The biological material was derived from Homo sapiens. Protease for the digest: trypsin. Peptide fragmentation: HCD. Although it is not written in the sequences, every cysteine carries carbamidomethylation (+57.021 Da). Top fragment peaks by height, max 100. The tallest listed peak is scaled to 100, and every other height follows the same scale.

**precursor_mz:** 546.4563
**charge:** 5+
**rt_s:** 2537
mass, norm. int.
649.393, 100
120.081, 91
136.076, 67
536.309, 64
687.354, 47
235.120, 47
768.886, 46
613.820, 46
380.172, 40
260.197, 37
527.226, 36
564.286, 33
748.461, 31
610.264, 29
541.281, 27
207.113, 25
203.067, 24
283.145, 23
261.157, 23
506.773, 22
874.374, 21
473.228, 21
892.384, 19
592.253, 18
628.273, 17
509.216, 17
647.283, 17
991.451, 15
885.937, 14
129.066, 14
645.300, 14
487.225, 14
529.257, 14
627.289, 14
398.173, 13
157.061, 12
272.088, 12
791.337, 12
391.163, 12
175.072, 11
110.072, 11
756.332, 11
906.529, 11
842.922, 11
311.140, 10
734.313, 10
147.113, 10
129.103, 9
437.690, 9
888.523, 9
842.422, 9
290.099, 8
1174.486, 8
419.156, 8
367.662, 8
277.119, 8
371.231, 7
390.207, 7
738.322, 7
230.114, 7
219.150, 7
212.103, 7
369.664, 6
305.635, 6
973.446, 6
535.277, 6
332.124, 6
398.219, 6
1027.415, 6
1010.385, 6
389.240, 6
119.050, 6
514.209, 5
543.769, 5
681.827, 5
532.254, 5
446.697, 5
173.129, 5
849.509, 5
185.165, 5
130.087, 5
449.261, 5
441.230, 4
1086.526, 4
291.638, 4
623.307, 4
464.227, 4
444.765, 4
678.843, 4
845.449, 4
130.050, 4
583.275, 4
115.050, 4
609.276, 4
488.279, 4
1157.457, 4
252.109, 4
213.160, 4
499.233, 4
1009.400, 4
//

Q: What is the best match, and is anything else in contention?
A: HPYETQSDSFYFVDDRLVMHNK - confident

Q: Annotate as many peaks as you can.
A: [(110.072, "H immonium"), (120.081, "F immonium"), (129.103, "y1-H2O"), (130.087, "y1-NH3"), (136.076, "Y immonium"), (147.113, "y1"), (175.072, "internal SD-CO"), (185.165, "internal LV-CO"), (203.067, "internal SD"), (212.103, "internal TQ-H2O"), (213.160, "internal LV"), (230.114, "internal TQ"), (235.120, "b2"), (252.109, "internal HN"), (261.157, "y2"), (272.088, "internal SDS-H2O"), (283.145, "internal FY-CO"), (290.099, "internal SDS"), (305.635, "b5-H2O++"), (311.140, "internal FY"), (369.664, "b6-H2O++"), (380.172, "b3-H2O"), (398.173, "internal SFY"), (398.219, "y3"), (449.261, "y7++"), (499.233, "a4"), (506.773, "y8++"), (509.216, "b4-H2O"), (514.209, "b9-H2O++"), (527.226, "b4"), (529.257, "y4"), (564.286, "y9++"), (610.264, "b5-H2O"), (613.820, "y10++"), (628.273, "b5"), (678.843, "y11-NH3++"), (687.354, "y11++"), (738.322, "b6-H2O"), (756.332, "b6"), (768.886, "y12++"), (842.422, "y13++"), (842.922, "y13++ iso1"), (885.937, "y14++"), (1027.415, "b9-H2O"), (1174.486, "b10-H2O")]
Probably mixed in: IRDM[Oxidation]DSGTVLFEIK, charge 3, m/z 547.28; its peaks: y2 260.197, y3 389.240, b4 532.254, y4 536.309, b5 647.283, y5 649.393, b6 734.313, y6 748.461, b7 791.337, y7 849.509, b8 892.384, y8 906.529, b9 991.451